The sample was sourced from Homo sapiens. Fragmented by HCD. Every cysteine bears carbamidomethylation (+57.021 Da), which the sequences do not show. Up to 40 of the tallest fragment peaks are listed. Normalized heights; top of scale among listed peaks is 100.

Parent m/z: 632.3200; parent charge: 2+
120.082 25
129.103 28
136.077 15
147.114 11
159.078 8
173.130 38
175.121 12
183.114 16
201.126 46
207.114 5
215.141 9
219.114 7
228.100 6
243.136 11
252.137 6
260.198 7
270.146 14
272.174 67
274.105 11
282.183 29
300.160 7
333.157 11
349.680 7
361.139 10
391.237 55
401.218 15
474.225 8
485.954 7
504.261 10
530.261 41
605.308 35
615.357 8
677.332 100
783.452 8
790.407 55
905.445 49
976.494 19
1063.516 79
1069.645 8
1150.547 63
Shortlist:
1. ISSADLFEEPR (confident, 99%)
Modified residues: none; Monoisotopic mass: 1262.6143 Da; Precursor error: +8.8 ppm; Explained intensity: 63%; Source protein: ADP-ribosylation factor GTPase-activating protein 3 (ARFGAP3, Q9NP61); Position in protein: 456-466; Neutral mass: 1262.625 Da
Annotation:
ion	m/z
imm F	120.082
internal SA	159.078
a2	173.130
y1	175.121
b2-H2O	183.114
b2	201.126
b3-H2O	270.146
y2	272.174
internal SAD	274.105
internal ADL	300.160
internal SSAD	361.139
y3	401.218
b5	474.225
y4	530.261
y5	677.332
y7	905.445
y9	1063.516
y10	1150.547